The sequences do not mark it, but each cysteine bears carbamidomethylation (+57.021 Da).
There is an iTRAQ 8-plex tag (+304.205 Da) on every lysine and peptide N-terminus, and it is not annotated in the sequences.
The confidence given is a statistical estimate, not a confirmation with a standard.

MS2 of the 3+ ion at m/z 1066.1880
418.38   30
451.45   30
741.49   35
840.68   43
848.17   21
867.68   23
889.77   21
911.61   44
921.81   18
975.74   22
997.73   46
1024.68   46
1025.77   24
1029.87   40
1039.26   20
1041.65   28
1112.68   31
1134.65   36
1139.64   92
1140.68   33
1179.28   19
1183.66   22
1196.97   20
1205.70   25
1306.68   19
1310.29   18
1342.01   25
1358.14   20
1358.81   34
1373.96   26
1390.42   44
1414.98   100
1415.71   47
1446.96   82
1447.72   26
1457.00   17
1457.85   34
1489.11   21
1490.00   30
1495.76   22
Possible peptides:
1. LCYVALDFEQEM(ox)ATAASSSSLEK with a sodium ion in place of a proton (+21.982 Da); the site is not settled | 0.90
Identified fragments: 451.45: y1+; 867.68: y5+; 1041.65: y7+; 1112.68: y8+; 1183.66: y9+; 1029.87: y16++; 1179.28: y19++; 1310.29: y21++; 1390.42: y22++; 418.38: b1+; 741.49: b3+; 840.68: b4+; 911.61: b5+; 1024.68: b6+; 1139.64: b7+; 1415.71: b9+; 848.17: b11++; 921.81: b12++; 1373.96: b22++; 1025.77: b6+ iso1; 1140.68: b7+ iso1

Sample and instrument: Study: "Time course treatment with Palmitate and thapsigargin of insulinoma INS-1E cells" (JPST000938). The sample under study is from Rattus rattus. Conditions of this sample: material: INS-1E insulinoma cells; strain: INS-1E. The digestion used trypsin. Fragment spectra were generated by CID and measured on LTQ Orbitrap Velos. MS2 resolution: low (0.5 m/z tolerance).